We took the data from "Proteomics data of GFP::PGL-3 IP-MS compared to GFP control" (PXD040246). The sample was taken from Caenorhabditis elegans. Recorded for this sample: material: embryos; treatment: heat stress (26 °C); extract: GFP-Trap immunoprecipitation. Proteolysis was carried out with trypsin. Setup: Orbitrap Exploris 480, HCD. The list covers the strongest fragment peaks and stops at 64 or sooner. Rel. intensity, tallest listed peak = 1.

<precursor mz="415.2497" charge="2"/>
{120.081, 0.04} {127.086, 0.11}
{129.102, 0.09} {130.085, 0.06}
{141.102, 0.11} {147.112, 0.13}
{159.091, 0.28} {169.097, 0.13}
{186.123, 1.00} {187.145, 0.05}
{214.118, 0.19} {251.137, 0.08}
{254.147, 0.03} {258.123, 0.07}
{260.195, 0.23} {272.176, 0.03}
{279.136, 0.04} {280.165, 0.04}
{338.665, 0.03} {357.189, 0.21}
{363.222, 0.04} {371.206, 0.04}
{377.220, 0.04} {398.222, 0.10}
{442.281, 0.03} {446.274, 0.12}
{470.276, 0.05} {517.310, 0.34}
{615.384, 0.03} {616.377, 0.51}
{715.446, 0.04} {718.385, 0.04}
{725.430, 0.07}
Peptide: NVVAWLK
Estimated confidence: 0.99
Modified residues: none
Molecular formula: C40H64N10O9
Monoisotopic mass: 828.4858 Da
Precursor error: -1.1 ppm
Share of listed intensity explained: 77%
Cleavages seen: 6 of 6
Protein match: Endoplasmic reticulum resident protein 44.2 (erp-44.2, Q17688)
Protein positions: 158-164
Taxon: Caenorhabditis elegans
Residues the ladder does not order: none
Identified fragments: 129.10: y(1)-H2O, 130.09: y(1)-NH3, 147.11: y(1), 159.09: imm. W, 186.12: a(2), 214.12: b(2), 258.12: internal AW, 260.20: y(2), 357.19: internal VAW, 371.21: internal AWL, 446.27: y(3), 470.28: internal VAWL, 517.31: y(4), 616.38: y(5), 715.45: y(6)